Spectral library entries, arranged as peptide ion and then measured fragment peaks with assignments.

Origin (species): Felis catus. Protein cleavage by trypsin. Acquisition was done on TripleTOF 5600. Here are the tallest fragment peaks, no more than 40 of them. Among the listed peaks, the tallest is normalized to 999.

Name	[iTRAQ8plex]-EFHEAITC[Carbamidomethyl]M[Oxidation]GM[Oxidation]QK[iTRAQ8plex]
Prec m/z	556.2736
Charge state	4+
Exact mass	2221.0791
ProductMz | rel. int. | label
---: | ---: | ---:
104.0540 | 282 | immonium M
110.0717 | 842 | immonium H
136.0763 | 496 | 
139.0878 | 166 | 
141.0947 | 175 | 
143.0995 | 200 | 
143.1115 | 273 | 
145.1045 | 506 | 
153.1090 | 214 | 
165.0154 | 340 | 
175.1205 | 313 | 
201.1838 | 863 | 
203.1863 | 385 | 
205.1926 | 332 | 
219.1959 | 726 | 
221.1945 | 321 | 
223.2032 | 180 | 
305.2122 | 455 | whole tag
345.7002 | 169 | 
362.2343 | 176 | 
376.2492 | 389 | 
418.2842 | 195 | 
418.2985 | 224 | 
434.2535 | 802 | b1+
447.2881 | 243 | 
451.3056 | 849 | 
451.3257 | 726 | 
546.3543 | 180 | 
553.3403 | 177 | 
561.3701 | 189 | 
562.3509 | 443 | y2-NH3+
581.3214 | 594 | b2+
718.3785 | 253 | 
718.3835 | 409 | b3+
847.4267 | 788 | b4+
847.4419 | 179 | 
918.4567 | 999 | b5+
1031.5402 | 190 | b6+
1114.5876 | 419 | b7-H2O+
1183.6116 | 222 | 
Conf.: near certain, 99%